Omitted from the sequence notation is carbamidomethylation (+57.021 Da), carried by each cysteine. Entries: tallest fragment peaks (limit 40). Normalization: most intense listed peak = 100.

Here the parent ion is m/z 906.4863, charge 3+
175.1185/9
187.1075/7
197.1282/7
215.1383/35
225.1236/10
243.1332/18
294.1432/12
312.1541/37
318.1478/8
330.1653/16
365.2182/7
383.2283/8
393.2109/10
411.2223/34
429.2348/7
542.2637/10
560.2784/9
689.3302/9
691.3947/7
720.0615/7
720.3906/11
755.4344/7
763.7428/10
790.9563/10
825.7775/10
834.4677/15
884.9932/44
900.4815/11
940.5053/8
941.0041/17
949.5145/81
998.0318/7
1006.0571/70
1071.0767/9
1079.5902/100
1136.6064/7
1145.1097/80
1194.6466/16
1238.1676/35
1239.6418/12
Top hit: ELSVMFIETSAKTGYNVKQLFRR (very high, 99%)
Chemical formula: C122H197N33O35S
Error: +0.0 ppm
Matched intensity: 89%
Bond coverage: 12 of 22
Observed mass: 2716.437 Da
Stretches of unproven order: E1-L2, T13-R22
Interpreted peaks: y1 = 175.1185 | internal SV = 187.1075 | a2 = 215.1383 | b2-18 = 225.1236 | b2 = 243.1332 | b3-18 = 312.1541 | internal SVM = 318.1478 | b3 = 330.1653 | b4-18 = 411.2223 | b4 = 429.2348 | b5-18 = 542.2637 | b5 = 560.2784 | b6-18 = 689.3302 | y11^2 = 691.3947 | y12^2 = 755.4344 | y13^2 = 790.9563 | y21^3 = 825.7775 | y14^2 = 834.4677 | y15^2 = 884.9932 | prec-18^3 = 900.4815 | y16-18^2 = 940.5053 | y16-17^2 = 941.0041 | y16^2 = 949.5145 | y17^2 = 1006.0571 | y18-17^2 = 1071.0767 | y18^2 = 1079.5902 | y19-17^2 = 1136.6064 | y19^2 = 1145.1097 | y20^2 = 1194.6466 | y21^2 = 1238.1676

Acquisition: In terms of species, the sample is from Homo sapiens. The proteins had been digested by trypsin. Fragmented using HCD.